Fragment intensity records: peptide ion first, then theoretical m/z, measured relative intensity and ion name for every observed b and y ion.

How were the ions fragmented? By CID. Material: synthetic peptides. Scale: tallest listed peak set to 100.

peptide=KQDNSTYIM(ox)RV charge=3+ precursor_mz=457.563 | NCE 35
129.084	1	b(2)^2+
211.115	2	y(3)^2+
257.161	1	b(2)
267.657	31	y(4)^2+
274.187	9	y(2)
287.135	3	b(5)^2+
337.659	18	b(6)^2+
349.189	83	y(5)^2+
372.188	2	b(3)
399.713	17	y(6)^2+
419.190	29	b(7)^2+
421.223	58	y(3)
443.229	6	y(7)^2+
475.733	23	b(8)^2+
486.231	3	b(4)
500.250	1	y(8)^2+
534.307	100	y(4)
549.250	5	b(9)^2+
573.263	10	b(5)
621.793	1	y(10)^2+
627.301	8	b(10)^2+
674.310	36	b(6)
697.370	68	y(5)
798.418	3	y(6)
837.374	21	b(7)
950.458	1	b(8)

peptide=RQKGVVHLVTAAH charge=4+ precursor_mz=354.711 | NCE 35
156.077	14	y(1)
207.135	1	b(3)^2+
227.114	4	y(2)
235.645	1	b(4)^2+
249.637	4	y(5)^2+
269.165	3	b(7)^3+
283.164	1	y(8)^3+
285.167	2	b(2)
285.180	2	b(5)^2+
298.151	2	y(3)
306.179	4	y(6)^2+
306.859	12	b(8)^3+
316.187	2	y(9)^3+
334.714	2	b(6)^2+
335.194	3	y(10)^3+
339.882	21	b(9)^3+
373.565	2	b(10)^3+
374.709	2	y(7)^2+
377.893	1	y(11)^3+
397.244	1	b(11)^3+
399.199	49	y(4)
403.243	100	b(7)^2+
413.262	9	b(3)
420.923	4	b(12)^3+
424.243	9	y(8)^2+
459.785	41	b(8)^2+
470.283	1	b(4)
473.777	3	y(9)^2+
498.267	16	y(5)
502.288	12	y(10)^2+
509.319	3	b(9)^2+
566.335	1	y(11)^2+
595.362	13	b(11)^2+
611.351	2	y(6)
630.880	1	b(12)^2+
668.420	1	b(6)
748.410	1	y(7)

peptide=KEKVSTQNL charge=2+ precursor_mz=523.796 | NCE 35
243.158	4	b(4)^2+
246.145	25	y(2)
258.145	8	b(2)
337.198	1	b(6)^2+
374.203	6	y(3)
386.240	20	b(3)
395.227	2	y(7)^2+
458.248	100	b(8)^2+
459.748	25	y(8)^2+
485.308	50	b(4)
562.283	23	y(5)
572.340	18	b(5)
661.352	19	y(6)
673.388	14	b(6)
789.446	31	y(7)
801.446	51	b(7)
915.489	2	b(8)
918.489	57	y(8)

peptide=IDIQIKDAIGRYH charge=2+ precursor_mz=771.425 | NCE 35
229.118	1	b(2)
319.140	5	y(2)
342.202	6	b(3)
356.224	2	b(6)^2+
416.209	1	y(7)^2+
449.256	1	b(8)^2+
470.261	18	b(4)
475.241	5	y(3)
480.257	2	y(8)^2+
532.263	35	y(4)
534.308	2	b(10)^2+
536.799	8	y(9)^2+
583.345	25	b(5)
600.828	5	y(10)^2+
612.359	5	b(11)^2+
645.347	14	y(5)
657.370	100	y(11)^2+
693.891	28	b(12)^2+
711.440	4	b(6)
714.883	11	y(12)^2+
716.384	49	y(6)
826.467	23	b(7)
831.411	47	y(7)
897.504	8	b(8)
959.506	46	y(8)
1010.588	14	b(9)
1067.609	3	b(10)
1072.590	21	y(9)
1200.648	3	y(10)
1223.711	12	b(11)
1313.732	1	y(11)
1386.774	21	b(12)
1428.759	1	y(12)

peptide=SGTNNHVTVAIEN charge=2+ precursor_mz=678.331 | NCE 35
246.108	1	b(3)
262.103	17	y(2)
306.130	1	b(6)^2+
355.664	1	b(7)^2+
360.151	1	b(4)
375.187	10	y(3)
406.188	1	b(8)^2+
441.738	1	y(8)^2+
446.225	18	y(4)
455.723	1	b(9)^2+
474.194	1	b(5)
491.241	10	b(10)^2+
498.759	1	y(9)^2+
545.293	9	y(5)
547.783	24	b(11)^2+
555.781	14	y(10)^2+
606.304	2	y(11)^2+
611.253	3	b(6)
612.304	68	b(12)^2+
646.341	6	y(6)
710.322	8	b(7)
745.409	1	y(7)
811.369	14	b(8)
882.468	3	y(8)
910.438	49	b(9)
981.475	47	b(10)
996.511	1	y(9)
1094.559	100	b(11)
1110.554	4	y(10)
1211.601	1	y(11)
1223.601	11	b(12)
1268.623	1	y(12)

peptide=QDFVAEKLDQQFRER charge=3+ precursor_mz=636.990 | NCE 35
244.093	6	b(2)
304.162	3	y(2)
304.169	3	y(4)^2+
368.198	2	y(5)^2+
391.161	9	b(3)
409.706	4	b(7)^2+
432.228	92	y(6)^2+
460.263	2	y(3)
466.248	3	b(8)^2+
489.741	9	y(7)^2+
490.230	12	b(4)
546.283	22	y(8)^2+
561.267	5	b(5)
587.791	6	b(10)^2+
607.331	6	y(4)
610.331	86	y(9)^2+
674.852	33	y(10)^2+
690.309	4	b(6)
710.371	100	y(11)^2+
725.354	1	b(12)^2+
735.390	1	y(5)
759.905	28	y(12)^2+
803.405	4	b(13)^2+
818.404	2	b(7)
833.439	81	y(13)^2+
863.448	6	y(6)
867.926	7	b(14)^2+
890.952	7	y(14)^2+
931.488	3	b(8)
978.475	2	y(7)
1046.515	10	b(9)
1091.559	1	y(8)

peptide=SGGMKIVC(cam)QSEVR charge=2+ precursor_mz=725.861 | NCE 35
202.082	1	b(3)
274.187	11	y(2)
333.123	6	b(4)
337.189	1	b(7)^2+
389.679	1	y(6)^2+
403.230	2	y(3)
417.204	1	b(8)^2+
461.218	8	b(5)
481.233	1	b(9)^2+
490.262	5	y(4)
495.755	1	y(8)^2+
524.749	1	b(10)^2+
559.803	19	y(9)^2+
574.302	34	b(6)
589.271	1	b(11)^2+
618.321	8	y(5)
625.323	7	y(10)^2+
638.805	1	b(12)^2+
653.834	9	y(11)^2+
673.370	21	b(7)
682.345	4	y(12)^2+
778.351	49	y(6)
833.401	4	b(8)
877.420	100	y(7)
961.459	5	b(9)
990.504	75	y(8)
1048.491	2	b(10)
1118.599	12	y(9)
1177.534	14	b(11)
1249.639	1	y(10)
1276.602	6	b(12)
1306.661	1	y(11)

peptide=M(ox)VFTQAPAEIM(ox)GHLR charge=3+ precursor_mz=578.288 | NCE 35
175.119	1	y(1)
213.135	1	y(3)^2+
241.645	1	y(4)^2+
247.111	13	b(2)
288.203	1	y(2)
315.163	1	y(5)^2+
371.705	2	y(6)^2+
394.180	13	b(3)
425.262	1	y(3)
436.226	1	y(7)^2+
482.283	3	y(4)
495.227	3	b(4)
520.271	18	y(9)^2+
555.790	25	y(10)^2+
619.819	9	y(11)^2+
623.286	3	b(5)
629.319	4	y(5)
670.343	45	y(12)^2+
694.323	4	b(6)
723.331	1	b(13)^2+
742.403	2	y(6)
743.877	100	y(13)^2+
791.376	1	b(7)
793.411	6	y(14)^2+
862.413	1	b(8)
871.445	1	y(7)
942.483	1	y(8)
991.455	2	b(9)
1039.535	5	y(9)
1104.539	1	b(10)
1110.572	1	y(10)
1238.631	1	y(11)
1251.575	1	b(11)

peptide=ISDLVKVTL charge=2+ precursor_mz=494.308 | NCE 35
201.123	36	b(2)
233.150	26	y(2)
316.150	27	b(3)
332.218	5	y(3)
378.237	1	b(7)^2+
394.250	2	y(7)^2+
428.761	19	b(8)^2+
429.234	41	b(4)
437.766	6	y(8)^2+
460.313	63	y(4)
528.303	41	b(5)
559.381	81	y(5)
656.398	8	b(6)
672.465	25	y(6)
755.466	41	b(7)
787.492	100	y(7)
856.514	54	b(8)
874.524	33	y(8)

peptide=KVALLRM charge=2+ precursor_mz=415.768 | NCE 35
150.058	2	y(1)
228.171	7	b(2)
263.192	1	b(5)^2+
266.667	1	y(4)^2+
299.208	2	b(3)
302.186	1	y(5)^2+
306.159	3	y(2)
341.242	6	b(6)^2+
412.292	1	b(4)
419.243	7	y(3)
525.376	1	b(5)
532.328	14	y(4)
603.365	100	y(5)
681.477	1	b(6)
702.433	73	y(6)

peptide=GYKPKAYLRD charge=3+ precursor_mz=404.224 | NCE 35
134.045	4	y(1)
145.577	1	y(2)^2+
175.097	1	b(3)^2+
202.119	1	y(3)^2+
221.092	11	b(2)
283.650	10	y(4)^2+
287.671	14	b(5)^2+
290.146	7	y(2)
319.169	18	y(5)^2+
323.190	16	b(6)^2+
349.187	5	b(3)
383.216	62	y(6)^2+
403.230	1	y(3)
431.743	93	y(7)^2+
446.240	4	b(4)
461.263	7	b(8)^2+
495.790	100	y(8)^2+
539.314	9	b(9)^2+
566.293	54	y(4)
574.335	27	b(5)
577.322	10	y(9)^2+
637.330	30	y(5)
645.372	3	b(6)
765.425	6	y(6)
862.478	3	y(7)
921.519	1	b(8)

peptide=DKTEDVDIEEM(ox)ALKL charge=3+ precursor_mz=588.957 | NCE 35
187.144	1	y(3)^2+
244.129	1	b(2)
260.197	6	y(2)
295.127	1	b(5)^2+
296.180	1	y(5)^2+
345.177	1	b(3)
360.702	1	y(6)^2+
373.281	1	y(3)
402.175	1	b(7)^2+
425.223	1	y(7)^2+
444.318	2	y(4)
458.717	5	b(8)^2+
474.219	3	b(4)
481.765	1	y(8)^2+
523.238	12	b(9)^2+
539.278	6	y(9)^2+
588.813	1	y(10)^2+
589.246	1	b(5)
591.353	1	y(5)
646.326	2	y(11)^2+
661.277	4	b(11)^2+
688.315	3	b(6)
696.795	10	b(12)^2+
710.847	1	y(12)^2+
720.396	1	y(6)
753.337	39	b(13)^2+
761.371	5	y(13)^2+
803.342	3	b(7)
817.385	100	b(14)^2+
825.419	1	y(14)^2+
849.439	2	y(7)
916.426	3	b(8)
962.523	1	y(8)
1045.468	2	b(9)
1077.550	1	y(9)
1174.511	1	b(10)
1176.618	1	y(10)
1291.645	1	y(11)
1321.546	1	b(11)
1392.583	1	b(12)
1505.668	3	b(13)

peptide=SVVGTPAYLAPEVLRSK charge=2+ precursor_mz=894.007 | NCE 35
286.176	1	b(3)
343.198	2	b(4)
390.246	4	y(3)
444.245	7	b(5)
450.269	1	y(8)^2+
503.330	7	y(4)
541.298	2	b(6)
588.343	3	y(10)^2+
602.398	11	y(5)
612.335	1	b(7)
672.388	70	y(12)^2+
722.912	7	y(13)^2+
731.441	10	y(6)
751.422	24	y(14)^2+
775.398	3	b(8)
777.438	1	b(15)^2+
800.956	54	y(15)^2+
828.494	87	y(7)
850.491	2	y(16)^2+
888.483	1	b(9)
899.531	22	y(8)
959.520	7	b(10)
1012.615	32	y(9)
1056.572	1	b(11)
1175.678	14	y(10)
1185.615	3	b(12)
1246.715	5	y(11)
1284.683	3	b(13)
1343.768	100	y(12)
1444.816	9	y(13)
1501.837	10	y(14)
1553.869	2	b(15)
1600.906	1	y(15)
1640.901	1	b(16)

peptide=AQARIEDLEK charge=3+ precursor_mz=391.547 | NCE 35
147.113	1	y(1)
195.123	1	y(3)^2+
200.103	8	b(2)
214.124	1	b(4)^2+
270.666	1	b(5)^2+
271.140	1	b(3)
276.155	1	y(2)
317.158	1	y(5)^2+
335.188	2	b(6)^2+
373.700	2	y(6)^2+
389.239	1	y(3)
427.241	1	b(4)
449.243	1	b(8)^2+
451.751	4	y(7)^2+
487.269	100	y(8)^2+
504.266	2	y(4)
513.764	1	b(9)^2+
540.325	1	b(5)
551.299	12	y(9)^2+
633.309	1	y(5)
669.368	1	b(6)
746.393	1	y(6)
784.395	1	b(7)
897.479	1	b(8)
973.531	1	y(8)